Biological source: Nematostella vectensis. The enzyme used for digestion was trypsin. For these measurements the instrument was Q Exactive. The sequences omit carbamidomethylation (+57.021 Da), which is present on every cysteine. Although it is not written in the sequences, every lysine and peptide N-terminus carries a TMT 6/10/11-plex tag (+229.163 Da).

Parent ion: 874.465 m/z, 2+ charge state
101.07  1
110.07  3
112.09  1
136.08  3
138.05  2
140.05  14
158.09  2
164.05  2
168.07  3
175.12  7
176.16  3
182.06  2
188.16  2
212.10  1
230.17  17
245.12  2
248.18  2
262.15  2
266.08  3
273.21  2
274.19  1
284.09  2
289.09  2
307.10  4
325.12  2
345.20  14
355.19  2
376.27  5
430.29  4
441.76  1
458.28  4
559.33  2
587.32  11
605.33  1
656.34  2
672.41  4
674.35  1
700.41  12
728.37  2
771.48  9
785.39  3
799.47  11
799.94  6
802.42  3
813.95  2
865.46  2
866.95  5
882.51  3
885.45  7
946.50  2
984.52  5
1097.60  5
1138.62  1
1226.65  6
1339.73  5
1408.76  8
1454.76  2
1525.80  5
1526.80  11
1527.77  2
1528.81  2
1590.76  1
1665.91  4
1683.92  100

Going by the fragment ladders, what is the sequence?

Charge 2+ and m/z 874.465 put the neutral mass of the precursor at 1746.915 Da.

y series, read from the C-terminus, starting from water plus a proton (19.018):
y1 175.12: +156.10 = R
y2 262.15: +87.03 = S
y 674.35: +412.20 = a gap that this step does not resolve
y 802.42: +128.07 = Q
Last y -> MH+ (whole peptide): 945.50 = a gap that this step does not resolve

From the N-terminus, the b series, with one proton (1.007) as its origin:
b1 345.20: +344.19 = D with the terminal +229.16
b2 458.28: +113.08 = L/I
b3 587.32: +129.04 = E
b4 700.41: +113.09 = L/I
b5 799.47: +99.06 = V
b6 946.50: +147.03 = M(+15.99)

Result: DLELVM[+15.9949]Q{412.20}SR, incomplete where a mass is shown. Leu and Ile weigh the same, so both are written L.

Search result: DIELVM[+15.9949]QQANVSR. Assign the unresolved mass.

- QANV: calculated 412.207, observed 412.20
Peptide mass: 1746.914 Da (calculated).

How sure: 99%
Peak identities: 175.12: y1; 262.15: y2; 674.35: y6; 802.42: y7; 345.20: b1; 458.28: b2; 587.32: b3; 700.41: b4; 799.47: b5; 946.50: b6; 158.09: y1-NH3; 245.12: y2-NH3; 656.34: y6-H2O; 785.39: y7-NH3; 885.45: y8-CH4SO; 984.52: y9-CH4SO; 1097.60: y10-CH4SO; 1226.65: y11-CH4SO; 1339.73: y12-CH4SO; 882.51: b6-CH4SO; 1138.62: b8-CH4SO; 430.29: a2; 559.33: a3; 672.41: a4; 771.48: a5; 865.46: precursor-H2O^2+; 101.07: Q immonium; 112.09: R-NH3 immonium; 230.17: intact tag